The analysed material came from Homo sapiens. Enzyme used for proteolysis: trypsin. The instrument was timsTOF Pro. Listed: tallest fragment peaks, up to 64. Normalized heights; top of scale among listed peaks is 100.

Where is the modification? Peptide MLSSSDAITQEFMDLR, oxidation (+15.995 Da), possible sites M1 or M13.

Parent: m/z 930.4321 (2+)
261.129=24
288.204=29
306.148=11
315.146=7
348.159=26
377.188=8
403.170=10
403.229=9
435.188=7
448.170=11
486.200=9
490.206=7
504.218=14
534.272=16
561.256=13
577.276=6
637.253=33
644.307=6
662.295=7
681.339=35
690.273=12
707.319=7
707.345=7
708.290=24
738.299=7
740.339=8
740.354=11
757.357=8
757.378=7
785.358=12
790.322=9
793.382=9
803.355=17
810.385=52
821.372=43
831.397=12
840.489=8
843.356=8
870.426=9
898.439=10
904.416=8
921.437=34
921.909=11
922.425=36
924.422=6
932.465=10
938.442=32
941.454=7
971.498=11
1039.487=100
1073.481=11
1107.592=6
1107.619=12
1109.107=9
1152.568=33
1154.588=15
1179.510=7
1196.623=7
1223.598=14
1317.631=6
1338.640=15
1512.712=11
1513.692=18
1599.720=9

site: M1 | peptide: M[Oxidation]LSSSDAITQEFMDLR. What is seen for y6 at 810.385, b8 at 821.372 and y8 at 1039.487 fits M1 and does not fit M13.

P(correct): 99%
What each peak is: 1039.49 is y8 | 810.39 is y6 | 821.37 is b8 | 922.43 is b9 | 681.34 is y5 | 921.44 is parent-18(2+) | 1152.57 is y9 | 637.25 is b6 | 938.44 is y7 | 288.20 is y2 | 348.16 is b3 | 708.29 is b7 | 261.13 is b2 | 803.36 is b8-18 | 534.27 is y4 | 1338.64 is y11 | 504.22 is b5-18 | 1223.60 is y10 | 690.27 is b7-18 | 921.91 is parent-17(2+) | 1512.71 is y13 | 793.38 is a8 | 403.23 is y3 | 1599.72 is y14 | 904.42 is b9-18 | 757.38 is b8-64 | 1179.51 is b11 | 435.19 is b4